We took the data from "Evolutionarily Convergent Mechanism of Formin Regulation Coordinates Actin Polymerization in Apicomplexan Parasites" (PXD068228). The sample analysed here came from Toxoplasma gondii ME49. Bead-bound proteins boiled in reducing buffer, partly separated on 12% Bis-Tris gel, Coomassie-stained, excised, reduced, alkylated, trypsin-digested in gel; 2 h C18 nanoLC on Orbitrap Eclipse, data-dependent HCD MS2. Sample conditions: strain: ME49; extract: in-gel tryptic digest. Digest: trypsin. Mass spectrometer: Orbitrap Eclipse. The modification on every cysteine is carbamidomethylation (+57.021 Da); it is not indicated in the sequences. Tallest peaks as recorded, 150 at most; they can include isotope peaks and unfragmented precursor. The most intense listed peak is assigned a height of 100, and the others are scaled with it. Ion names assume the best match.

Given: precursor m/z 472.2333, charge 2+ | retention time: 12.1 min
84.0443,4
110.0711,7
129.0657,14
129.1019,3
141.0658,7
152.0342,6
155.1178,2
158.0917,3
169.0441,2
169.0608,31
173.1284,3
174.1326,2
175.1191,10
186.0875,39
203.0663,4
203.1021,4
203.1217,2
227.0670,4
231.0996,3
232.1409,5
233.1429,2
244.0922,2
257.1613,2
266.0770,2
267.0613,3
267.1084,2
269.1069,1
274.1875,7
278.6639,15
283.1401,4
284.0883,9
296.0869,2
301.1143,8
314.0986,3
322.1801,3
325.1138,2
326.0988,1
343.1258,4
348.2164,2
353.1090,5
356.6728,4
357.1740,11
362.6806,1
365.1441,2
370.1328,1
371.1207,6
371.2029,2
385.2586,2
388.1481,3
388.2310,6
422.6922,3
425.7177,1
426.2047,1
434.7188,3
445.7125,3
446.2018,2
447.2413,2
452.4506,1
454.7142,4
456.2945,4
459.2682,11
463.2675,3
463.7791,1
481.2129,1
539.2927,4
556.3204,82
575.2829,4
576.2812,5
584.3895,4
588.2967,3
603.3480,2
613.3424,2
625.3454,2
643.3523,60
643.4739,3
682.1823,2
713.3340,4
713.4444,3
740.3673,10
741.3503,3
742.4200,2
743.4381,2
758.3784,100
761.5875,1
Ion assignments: 758.3784 is y(7) | 556.3204 is y(5) | 643.3523 is y(6) | 186.0875 is b(2) | 169.0608 is b(2)-NH3 | 278.6639 is y(5)²⁺ | 459.2682 is y(4) | 175.1191 is y(1) | 740.3673 is y(7)-H2O | 284.0883 is b(3)-NH3 | 301.1143 is b(3) | 274.1875 is y(2) | 388.2310 is y(3) | 371.1207 is b(4)-NH3 | 203.0663 is int. DS | 539.2927 is y(5)-NH3 | 283.1401 is int. PAN | 84.0443 is imm Q-NH3 | 388.1481 is b(4) | 158.0917 is a(2) | 434.7188 is y(8)-H2O²⁺ | 322.1801 is y(6)²⁺ | 741.3503 is y(7)-NH3 | 371.2029 is y(3)-NH3 | 244.0922 is int. QD | 625.3454 is y(6)-H2O | 257.1613 is y(2)-NH3 | 370.1328 is b(4)-H2O
Possible identities:
  GQDSPANVR [secure, 99%]
Modified residues: none
Formula: C37H62N14O15
Calculated mass: 942.4519 Da
Mass error: +0.1 ppm
Cleavages seen: 7 of 8